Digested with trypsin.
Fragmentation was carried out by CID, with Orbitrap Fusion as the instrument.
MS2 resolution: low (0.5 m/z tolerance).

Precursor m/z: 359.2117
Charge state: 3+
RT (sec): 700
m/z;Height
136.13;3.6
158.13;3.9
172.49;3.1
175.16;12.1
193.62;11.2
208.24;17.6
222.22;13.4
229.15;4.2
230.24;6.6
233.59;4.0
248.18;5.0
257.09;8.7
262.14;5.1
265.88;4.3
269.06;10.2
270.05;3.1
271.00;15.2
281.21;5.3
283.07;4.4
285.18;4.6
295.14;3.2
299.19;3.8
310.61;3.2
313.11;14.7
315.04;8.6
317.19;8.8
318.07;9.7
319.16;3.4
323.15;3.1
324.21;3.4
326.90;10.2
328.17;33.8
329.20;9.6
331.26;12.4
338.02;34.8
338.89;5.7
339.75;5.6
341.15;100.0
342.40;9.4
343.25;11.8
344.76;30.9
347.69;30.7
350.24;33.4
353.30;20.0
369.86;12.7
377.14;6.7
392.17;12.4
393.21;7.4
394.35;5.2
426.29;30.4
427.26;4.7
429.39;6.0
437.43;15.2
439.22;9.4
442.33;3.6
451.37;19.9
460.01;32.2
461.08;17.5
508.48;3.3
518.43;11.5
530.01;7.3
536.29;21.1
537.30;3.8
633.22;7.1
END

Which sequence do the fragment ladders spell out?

The precursor, m/z 359.2117 with charge state 3+, has neutral mass 1074.613 Da.

y series, read from the C-terminus, starting from water plus a proton (19.018):
y1 175.16: +156.14 = R
y2 338.02: +162.86 = Y
y3 439.22: +101.20 = T
y4 536.29: +97.07 = P
y5 633.22: +96.93 = P
MH+ - last y ion: 442.40 = possibly G + R, or N + V, after taking off the terminal +229.16

From these steps alone: {442.40}PPTYR.

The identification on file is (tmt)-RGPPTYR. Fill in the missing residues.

442.40 = (tmt)-RG (calculated 442.286)
Total: 1074.614 Da calculated, 1074.613 Da from the precursor.

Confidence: 0.99
Fragment assignments:
mz,ion
136.13,imm. Y
175.16,y1
193.62,b1 2+
222.22,b2 2+
269.06,y4 2+
271.00,b3 2+
317.19,y5 2+
338.02,y2
353.30,precursor-H2O 3+
369.86,b5 2+
426.29,b2-NH3
427.26,b2-NH3 M+1
439.22,y3
451.37,b6 2+
536.29,y4
537.30,y4 M+1
633.22,y5